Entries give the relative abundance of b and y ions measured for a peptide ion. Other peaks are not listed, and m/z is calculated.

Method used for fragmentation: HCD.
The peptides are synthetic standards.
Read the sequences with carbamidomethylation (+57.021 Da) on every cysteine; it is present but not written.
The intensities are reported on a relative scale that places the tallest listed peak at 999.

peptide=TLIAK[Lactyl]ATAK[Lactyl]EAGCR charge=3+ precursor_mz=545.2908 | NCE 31
175.119,898 = y1;
215.139,999 = b2;
300.192,16 = b5^2;
328.223,218 = b3;
335.710,54 = b6^2;
392.171,95 = y3;
521.811,68 = b9^2;
586.332,30 = b10^2;
599.376,57 = b5;
650.361,20 = b12^2;
653.825,64 = y11^2;
670.413,105 = b6;
771.461,122 = b7;
792.367,10 = y6;
842.498,38 = b8;
964.452,24 = y8

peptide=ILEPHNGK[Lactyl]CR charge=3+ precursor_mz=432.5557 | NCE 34
175.119,999 = y1;
227.175,104 = b2;
592.287,81 = y4;
704.373,46 = b6;
706.330,27 = y5

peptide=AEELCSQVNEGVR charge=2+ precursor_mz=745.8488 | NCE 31
175.119,283 = y1;
201.087,999 = b2;
274.187,54 = y2;
330.130,659 = b3;
331.209,212 = y3;
443.214,78 = b4;
444.730,4 = y8^2;
460.251,117 = y4;
524.746,44 = y9^2;
574.294,266 = y5;
581.288,36 = y10^2;
645.809,7 = y11^2;
673.363,232 = y6;
690.276,4 = b6;
710.330,30 = y12^2;
801.421,195 = y7;
818.335,13 = b7;
888.453,543 = y8;
917.403,14 = b8;
1031.446,64 = b9;
1048.484,766 = y9;
1160.489,3 = b10;
1161.568,196 = y10;
1290.611,89 = y11;
1316.579,1 = b12

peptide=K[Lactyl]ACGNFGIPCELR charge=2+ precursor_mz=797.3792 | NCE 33
175.119,999 = y1;
272.160,331 = b2;
288.203,288 = y2;
417.246,54 = y3;
489.213,372 = b4;
577.276,57 = y4;
589.260,96 = b10^2;
807.345,42 = b7;
844.435,152 = y7;
1162.567,254 = y10;
1419.640,84 = b12

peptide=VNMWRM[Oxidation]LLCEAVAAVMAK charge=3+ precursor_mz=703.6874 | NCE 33
147.113,999 = y1;
218.150,307 = y2;
345.159,295 = b3;
448.259,297 = y4;
519.296,279 = y5;
590.333,575 = y6;
689.401,511 = y7;
760.439,715 = y8;
882.952,340 = y15^2;
889.481,845 = y9

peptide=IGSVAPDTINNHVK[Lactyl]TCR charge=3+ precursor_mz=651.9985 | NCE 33
171.113,999 = b2;
175.119,468 = y1;
258.145,956 = b3;
357.213,96 = b4;
428.250,180 = b5;
735.382,79 = y5;
872.441,574 = y6;
920.952,287 = y16^2

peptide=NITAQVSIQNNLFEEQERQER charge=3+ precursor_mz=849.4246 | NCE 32
175.119,498 = y1;
228.134,585 = b2;
304.162,14 = y2;
329.182,194 = b3;
359.186,24 = y5^2;
400.219,20 = b4;
423.215,76 = y6^2;
528.278,65 = b5;
552.257,21 = y8^2;
627.346,19 = b6;
682.334,54 = y10^2;
717.364,51 = y5;
739.355,30 = y11^2;
796.377,225 = y12^2;
845.422,53 = y6;
860.406,228 = y13^2;
960.464,999 = y15^2;
974.465,32 = y7;
1009.998,603 = y16^2;
1058.027,19 = b18^2;
1074.027,372 = y17^2;
1109.546,572 = y18^2;
1160.070,460 = y19^2;
1296.691,49 = b12;
1363.660,53 = y10

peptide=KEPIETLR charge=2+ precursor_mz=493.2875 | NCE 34
175.119,101 = y1;
258.145,55 = b2;
288.203,18 = y2;
364.719,423 = y6^2;
389.251,129 = y3;
406.232,13 = b7^2;
631.377,342 = y5;
728.430,999 = y6;
811.456,14 = b7

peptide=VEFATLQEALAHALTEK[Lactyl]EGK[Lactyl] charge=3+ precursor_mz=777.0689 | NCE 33
110.071,267 = y1^2;
229.118,999 = b2;
376.187,157 = b3;
578.796,108 = y9^2;
614.314,42 = y10^2;
706.375,110 = y12^2;
734.357,74 = y5;
770.896,133 = y13^2;
834.926,110 = y14^2;
835.404,241 = y6;
891.468,103 = y15^2;
941.991,173 = y16^2;
948.488,195 = y7;
977.510,191 = y17^2;
1051.044,167 = y18^2;
1115.566,54 = y19^2;
1156.584,347 = y9;
1173.615,393 = b11;
1227.622,225 = y10;
1340.706,117 = y11;
1411.743,125 = y12;
1540.785,123 = y13